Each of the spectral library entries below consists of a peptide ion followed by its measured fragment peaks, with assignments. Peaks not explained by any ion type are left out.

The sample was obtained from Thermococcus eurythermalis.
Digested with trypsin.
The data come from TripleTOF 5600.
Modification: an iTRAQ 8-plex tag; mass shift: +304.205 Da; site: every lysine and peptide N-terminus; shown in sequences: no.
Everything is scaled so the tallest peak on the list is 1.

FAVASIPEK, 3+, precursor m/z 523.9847
199.107 [0.19] <internal-PE-28>
227.105 [0.08] <internal-PE>
305.212 [0.15] <whole tag>
424.283 [0.21] <a1>
451.314 [0.51] <y1>
452.277 [1.00] <b1>
495.327 [0.12] <a2>
562.354 [0.06] <y2-18>
580.364 [0.25] <y2>
594.393 [0.16] <a3>
622.386 [0.65] <b3>
677.412 [0.61] <y3>
693.421 [0.38] <b4>
752.460 [0.05] <a5>
762.444 [0.55] <b5-18>
780.451 [0.16] <b5>
Assignment confidence: almost certain, 99%

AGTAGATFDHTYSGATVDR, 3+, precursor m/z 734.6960
110.072 [0.65] <imm. H>
175.119 [0.70] <y1>
212.102 [0.20] <internal-GTA-18>
230.116 [0.17] <internal-GTA>
253.096 [0.23] <internal-DH>
273.125 [0.16] <y2-17>
290.149 [0.13] <y2>
376.246 [0.53] <b1>
433.277 [0.17] <b2>
516.306 [0.16] <b3-18>
534.317 [0.28] <b3>
605.354 [0.24] <b4>
618.326 [0.23] <y6>
662.372 [0.32] <b5>
705.351 [0.37] <y7>
816.444 [0.15] <b7-18>
834.452 [0.13] <b7>
868.419 [1.00] <y8>
969.466 [0.41] <y9>
1088.496 [0.27] <y10-18>
1096.567 [0.46] <b9>
1106.510 [0.40] <y10>
1221.561 [0.12] <y11>
1334.668 [0.13] <b11>
Assignment confidence: almost certain, 99%

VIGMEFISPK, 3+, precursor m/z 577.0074
305.211 [0.49] <whole tag>
376.293 [0.19] <a1>
404.276 [1.00] <b1>
451.307 [0.69] <y1>
517.357 [0.36] <b2>
548.369 [0.36] <y2>
574.377 [0.69] <b3>
635.382 [0.33] <y3>
705.435 [0.38] <b4>
806.466 [0.22] <a5>
834.475 [0.78] <b5>
953.537 [0.31] <a6>
981.556 [0.27] <b6>
Assignment confidence: almost certain, 99%

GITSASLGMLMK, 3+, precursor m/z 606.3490
104.052 [0.15] <imm. M>
362.232 [0.95] <b1>
447.327 [0.27] <a2>
451.309 [1.00] <y1>
475.315 [0.83] <b2>
558.364 [0.16] <b3-18>
576.367 [0.23] <b3>
582.350 [0.38] <y2>
645.370 [0.23] <b4-18>
663.390 [0.30] <b4>
695.430 [0.13] <y3>
734.432 [0.19] <b5>
803.449 [0.57] <b6-18>
821.466 [0.21] <b6>
826.481 [0.14] <y4>
883.522 [0.22] <y5>
916.547 [0.16] <b7-18>
934.544 [0.17] <b7>
991.553 [0.46] <b8>
Assignment confidence: almost certain, 99%

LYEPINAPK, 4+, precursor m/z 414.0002
102.056 [0.14] <imm. E>
136.075 [1.00] <imm. Y>
305.216 [0.16] <whole tag>
325.186 [0.26] <internal-PIN>
418.297 [0.86] <b1>
451.320 [0.38] <y1>
548.371 [0.50] <y2>
581.363 [0.25] <b2>
710.408 [0.32] <b3>
Assignment confidence: almost certain, 99%